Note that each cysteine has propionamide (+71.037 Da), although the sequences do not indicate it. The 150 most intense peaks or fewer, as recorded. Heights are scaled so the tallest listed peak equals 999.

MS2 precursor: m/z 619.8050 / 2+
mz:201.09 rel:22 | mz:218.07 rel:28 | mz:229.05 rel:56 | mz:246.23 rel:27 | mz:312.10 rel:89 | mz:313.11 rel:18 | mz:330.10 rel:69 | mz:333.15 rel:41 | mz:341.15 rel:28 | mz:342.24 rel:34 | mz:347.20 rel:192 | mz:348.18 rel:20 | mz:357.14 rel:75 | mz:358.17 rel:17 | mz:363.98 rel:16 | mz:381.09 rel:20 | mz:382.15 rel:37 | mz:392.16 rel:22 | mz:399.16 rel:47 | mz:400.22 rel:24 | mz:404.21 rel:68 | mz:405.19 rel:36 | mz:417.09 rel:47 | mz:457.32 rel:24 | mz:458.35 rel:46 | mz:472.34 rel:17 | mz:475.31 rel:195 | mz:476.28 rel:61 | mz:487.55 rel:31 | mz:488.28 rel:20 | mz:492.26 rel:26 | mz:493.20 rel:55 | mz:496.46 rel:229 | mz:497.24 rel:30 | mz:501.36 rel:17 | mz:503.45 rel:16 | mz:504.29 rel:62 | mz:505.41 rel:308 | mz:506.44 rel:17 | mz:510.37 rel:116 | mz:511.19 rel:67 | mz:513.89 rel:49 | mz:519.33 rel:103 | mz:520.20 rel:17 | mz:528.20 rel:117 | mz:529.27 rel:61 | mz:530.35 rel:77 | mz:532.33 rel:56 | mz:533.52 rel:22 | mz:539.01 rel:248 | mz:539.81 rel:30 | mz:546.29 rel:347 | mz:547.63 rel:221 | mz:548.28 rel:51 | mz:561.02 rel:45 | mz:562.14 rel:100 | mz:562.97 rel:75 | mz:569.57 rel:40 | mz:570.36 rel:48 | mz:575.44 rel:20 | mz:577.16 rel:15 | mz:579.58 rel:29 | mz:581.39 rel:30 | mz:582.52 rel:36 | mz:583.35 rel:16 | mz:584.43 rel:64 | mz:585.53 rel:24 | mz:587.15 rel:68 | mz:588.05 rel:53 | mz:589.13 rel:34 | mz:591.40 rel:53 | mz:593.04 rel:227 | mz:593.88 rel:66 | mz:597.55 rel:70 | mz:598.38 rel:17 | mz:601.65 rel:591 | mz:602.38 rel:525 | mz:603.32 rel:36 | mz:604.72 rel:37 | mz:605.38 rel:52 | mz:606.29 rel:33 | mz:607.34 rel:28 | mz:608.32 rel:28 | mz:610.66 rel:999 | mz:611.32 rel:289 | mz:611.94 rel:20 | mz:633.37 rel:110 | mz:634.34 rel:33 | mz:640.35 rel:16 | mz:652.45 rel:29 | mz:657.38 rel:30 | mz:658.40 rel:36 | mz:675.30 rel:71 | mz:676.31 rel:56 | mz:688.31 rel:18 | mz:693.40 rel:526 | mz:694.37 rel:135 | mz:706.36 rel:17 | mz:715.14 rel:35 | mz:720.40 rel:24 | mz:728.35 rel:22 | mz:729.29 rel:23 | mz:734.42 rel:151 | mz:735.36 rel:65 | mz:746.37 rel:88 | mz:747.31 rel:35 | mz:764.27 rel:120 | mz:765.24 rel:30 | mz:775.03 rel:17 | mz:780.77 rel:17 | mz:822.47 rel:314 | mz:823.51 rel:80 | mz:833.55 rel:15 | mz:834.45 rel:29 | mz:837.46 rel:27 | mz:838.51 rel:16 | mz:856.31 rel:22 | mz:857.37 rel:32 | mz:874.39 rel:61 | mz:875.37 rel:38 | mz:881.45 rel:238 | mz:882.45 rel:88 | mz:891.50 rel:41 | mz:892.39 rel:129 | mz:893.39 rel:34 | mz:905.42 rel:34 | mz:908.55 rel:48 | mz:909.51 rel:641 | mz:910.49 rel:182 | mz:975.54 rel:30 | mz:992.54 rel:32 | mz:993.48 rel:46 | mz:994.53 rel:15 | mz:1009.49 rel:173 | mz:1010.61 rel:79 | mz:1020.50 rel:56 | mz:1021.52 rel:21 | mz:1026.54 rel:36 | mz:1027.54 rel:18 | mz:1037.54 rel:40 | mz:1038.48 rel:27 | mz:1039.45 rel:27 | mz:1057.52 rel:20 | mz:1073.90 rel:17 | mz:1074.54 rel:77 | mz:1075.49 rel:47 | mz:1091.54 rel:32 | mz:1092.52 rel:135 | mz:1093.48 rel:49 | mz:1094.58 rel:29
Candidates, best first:
1. GSGQSEFAQTVK [0.99]
Molecular formula: C52H83N15O20
Calculated mass: 1237.5939 Da
Mass error: +1.3 ppm
Intensity explained: 44%
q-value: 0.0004
Fragment assignments: 246.23 is y2 | 312.10 is b4-18 | 347.20 is y3 | 399.16 is b5-18 | 457.32 is y4-18 | 475.31 is y4 | 476.28 is y4 M+1 | 510.37 is y9-18(2+) | 519.33 is y9(2+) | 528.20 is b6-18 | 539.01 is y10-18(2+) | 546.29 is y5 or b6 | 610.66 is precursor-18(2+) | 693.40 is y6 | 694.37 is y6 M+1 | 746.37 is b8-18 | 764.27 is b8 | 765.24 is b8 M+1 | 822.47 is y7 | 823.51 is y7 M+1 | 874.39 is b9-18 | 891.50 is y8-18 | 892.39 is b9 | 893.39 is b9 M+1 | 909.51 is y8 | 910.49 is y8 M+1 | 993.48 is b10 | 994.53 is b10 M+1 | 1020.50 is y9-17 | 1021.52 is y9-17 M+1 | 1037.54 is y9 | 1038.48 is y9 M+1 | 1074.54 is b11-18 | 1092.52 is b11 | 1093.48 is b11 M+1

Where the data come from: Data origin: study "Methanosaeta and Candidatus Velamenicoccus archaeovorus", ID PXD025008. Recorded for this sample: run type: fraction series; organism: Methanosaeta and Candidatus Velamenicoccus archaeovorus (enrichment culture); material: cells; medium: methanogenic medium with limonene as carbon source; fraction: gel slice 10. The digest was prepared with trypsin. Setup: LTQ Orbitrap Velos, CID. MS2 resolution: low (0.5 m/z tolerance).